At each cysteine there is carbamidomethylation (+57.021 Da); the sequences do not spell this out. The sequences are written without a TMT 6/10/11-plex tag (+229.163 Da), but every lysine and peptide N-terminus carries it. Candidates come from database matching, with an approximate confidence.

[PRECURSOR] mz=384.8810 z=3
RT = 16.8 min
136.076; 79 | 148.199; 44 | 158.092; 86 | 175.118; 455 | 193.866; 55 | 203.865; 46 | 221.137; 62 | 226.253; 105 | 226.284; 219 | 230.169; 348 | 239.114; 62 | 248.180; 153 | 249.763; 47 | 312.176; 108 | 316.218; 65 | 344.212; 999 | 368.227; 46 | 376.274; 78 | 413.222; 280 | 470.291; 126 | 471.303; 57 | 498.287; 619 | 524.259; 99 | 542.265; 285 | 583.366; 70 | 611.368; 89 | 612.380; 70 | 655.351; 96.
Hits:
1) NPGLETHR: 99%
Modified residues: only the fixed ones | Calculated mass: 1151.6250 Da | Precursor error: -3.3 ppm | Share of listed intensity explained: 77% | Bonds covered: 6 of 7 | Source protein: Aprataxin (APTX, Q7Z2E3) | Location: 120-127 | Precursor neutral mass: 1151.621 Da | Residues whose order the peaks leave open: P2-G3
Peak assignments:
y1-NH3+: 158.092
y1+: 175.118
intact tag: 230.169
internal-TH: 239.114
y2+: 312.176
a1+: 316.218
b1+: 344.212
y3+: 413.222
a3+: 470.291
b3+: 498.287
y4-H2O+: 524.259
y4+: 542.265
b4+: 611.368
y5+: 655.351

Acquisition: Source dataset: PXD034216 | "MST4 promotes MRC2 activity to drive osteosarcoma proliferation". The sample derives from Homo sapiens. Sample details: strain: SaOS-2; material: osteosarcoma cells; tmt mix: MST4 overexpression and empty vector control, three replicates each. The peptides come from proteins digested with trypsin. Precursors were fragmented using HCD; instrument: Orbitrap Fusion.